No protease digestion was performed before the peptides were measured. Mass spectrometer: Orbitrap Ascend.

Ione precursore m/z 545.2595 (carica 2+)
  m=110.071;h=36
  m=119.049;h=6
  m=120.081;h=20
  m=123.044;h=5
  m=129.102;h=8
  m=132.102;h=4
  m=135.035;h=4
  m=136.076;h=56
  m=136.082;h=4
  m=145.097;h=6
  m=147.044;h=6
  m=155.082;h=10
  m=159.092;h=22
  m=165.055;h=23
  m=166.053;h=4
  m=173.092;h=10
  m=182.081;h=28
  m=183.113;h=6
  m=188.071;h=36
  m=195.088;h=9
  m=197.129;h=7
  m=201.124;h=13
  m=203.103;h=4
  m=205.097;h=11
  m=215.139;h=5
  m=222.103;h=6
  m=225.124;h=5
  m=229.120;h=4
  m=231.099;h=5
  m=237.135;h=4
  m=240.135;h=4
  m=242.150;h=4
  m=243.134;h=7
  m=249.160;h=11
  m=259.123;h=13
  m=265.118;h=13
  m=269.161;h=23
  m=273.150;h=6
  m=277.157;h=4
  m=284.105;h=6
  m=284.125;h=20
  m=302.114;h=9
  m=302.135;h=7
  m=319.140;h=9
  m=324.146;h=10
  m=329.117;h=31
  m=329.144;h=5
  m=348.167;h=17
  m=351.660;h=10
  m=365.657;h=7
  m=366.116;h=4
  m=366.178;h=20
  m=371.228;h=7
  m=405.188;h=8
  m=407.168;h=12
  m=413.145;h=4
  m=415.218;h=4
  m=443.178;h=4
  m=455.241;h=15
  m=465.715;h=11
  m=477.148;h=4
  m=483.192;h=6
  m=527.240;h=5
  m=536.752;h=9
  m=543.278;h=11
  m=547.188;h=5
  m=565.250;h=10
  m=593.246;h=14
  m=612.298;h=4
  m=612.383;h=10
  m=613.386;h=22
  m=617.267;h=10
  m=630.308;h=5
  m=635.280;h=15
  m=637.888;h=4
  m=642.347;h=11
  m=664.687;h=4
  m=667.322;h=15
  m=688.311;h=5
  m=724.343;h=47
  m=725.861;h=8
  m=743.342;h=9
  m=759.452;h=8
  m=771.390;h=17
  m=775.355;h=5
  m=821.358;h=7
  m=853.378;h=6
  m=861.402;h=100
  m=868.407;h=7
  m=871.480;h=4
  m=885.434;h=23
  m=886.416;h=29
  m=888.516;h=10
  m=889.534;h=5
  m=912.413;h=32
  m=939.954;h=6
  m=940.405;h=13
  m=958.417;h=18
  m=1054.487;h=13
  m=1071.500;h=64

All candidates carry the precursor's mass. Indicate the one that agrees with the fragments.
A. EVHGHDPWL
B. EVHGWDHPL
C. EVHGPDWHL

C, namely EVHGPDWHL. Ion types: b and y; matched: 7 for A, 7 for B and 11 for C.

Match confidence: 99%
Ions assigned: y1 132.102, y2 269.161, y3 455.241, y5 667.322, y6 724.343, y7 861.402, b2 229.120, b3 366.178, b6 635.280, b7 821.358, b8 958.417, b3-H2O 348.167, b4-H2O 405.188, b6-H2O 617.267, b8-H2O 940.405, a2 201.124, precursor-NH3²⁺ 536.752, internal HGPD 407.168, immonium H 110.071, immonium W 159.092